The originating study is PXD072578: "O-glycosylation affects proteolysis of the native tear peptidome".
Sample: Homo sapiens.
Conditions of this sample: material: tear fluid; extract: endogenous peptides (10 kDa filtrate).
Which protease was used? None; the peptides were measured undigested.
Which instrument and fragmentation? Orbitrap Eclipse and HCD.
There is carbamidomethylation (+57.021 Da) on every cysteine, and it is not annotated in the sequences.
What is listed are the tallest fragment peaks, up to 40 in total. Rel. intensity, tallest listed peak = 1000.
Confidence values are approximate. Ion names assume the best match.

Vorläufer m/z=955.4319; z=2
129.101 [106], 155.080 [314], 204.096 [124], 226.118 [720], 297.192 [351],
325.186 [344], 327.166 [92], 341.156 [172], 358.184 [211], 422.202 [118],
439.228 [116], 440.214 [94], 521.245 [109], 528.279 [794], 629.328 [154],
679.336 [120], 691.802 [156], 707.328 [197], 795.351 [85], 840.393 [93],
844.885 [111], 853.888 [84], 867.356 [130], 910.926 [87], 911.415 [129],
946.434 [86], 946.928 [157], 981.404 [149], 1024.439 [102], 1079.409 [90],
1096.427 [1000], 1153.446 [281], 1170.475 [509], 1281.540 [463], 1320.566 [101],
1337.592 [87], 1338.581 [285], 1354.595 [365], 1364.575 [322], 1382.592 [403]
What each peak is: 155.080: int PG, 204.096: y2, 226.118: int PGA, 325.186: int PGAV, 327.166: int TPGA, 341.156: b3-NH3, 358.184: b3, 439.228: int PGAVN, 521.245: b4, 528.279: y6, 629.328: y7, 679.336: a5, 691.802: b11^2, 707.328: b5, 795.351: b14-H2O^2, 844.885: b15-H2O^2, 853.888: b15^2, 867.356: b6, 910.926: b16^2, 946.434: precursor-H2O^2, 946.928: precursor-NH3^2, 981.404: b7, 1079.409: b8-NH3, 1096.427: b8, 1153.446: b9, 1281.540: b10, 1354.595: a11, 1364.575: b11-H2O, 1382.592: b11
Putative peptide: NSRYWCNDGKTPGAVNA
Chance of being right: 0.99
Elemental formula: C80H120N26O27S
Error: -2.3 ppm
Matched intensity: 79%
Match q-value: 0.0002
Protein's organism: Homo sapiens
Observed mass: 1908.849 Da